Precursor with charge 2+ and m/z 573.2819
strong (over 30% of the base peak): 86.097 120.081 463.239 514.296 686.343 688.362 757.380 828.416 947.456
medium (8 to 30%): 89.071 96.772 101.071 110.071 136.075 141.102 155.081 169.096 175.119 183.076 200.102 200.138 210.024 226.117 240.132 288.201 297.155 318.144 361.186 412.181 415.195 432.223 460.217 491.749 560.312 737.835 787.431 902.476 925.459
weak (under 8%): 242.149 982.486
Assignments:
175.12 → y1 +R
288.20 → y2 +L
514.30 → y4 +PE
686.34 → y6 +GD
757.38 → y7 +A
828.42 → y8 +A
463.24 → y9^2+ +P
982.49 → y10 +G
491.75 → y10^2+
318.14 → b3 +YGP
460.22 → b5 +AA
432.22 → a5
141.10 → int(PA-CO)
155.08 → int(GP)
169.10 → int(PA)
200.10 → int(AAG)
226.12 → int(GPA)
240.13 → int(PAA)
297.16 → int(GPAA)
412.18 → int(PAAGD)
86.10 → immonium L/I
136.08 → immonium Y
Matches:
- YGPAAGDPELR, probability 99%
Modified residues: none | Molecular formula: C50H76N14O17 | Monoisotopic mass: 1144.5513 Da | Precursor error: -1.8 ppm | Intensity explained: 69% | Bonds covered: 8 of 10 | Observed mass: 1144.549 Da

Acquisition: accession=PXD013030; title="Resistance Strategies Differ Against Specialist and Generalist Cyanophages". Experimental condition: organism: Synechococcus; treatment: cyanophage infection. For digestion, trypsin was used. Measured on Q Exactive (HCD).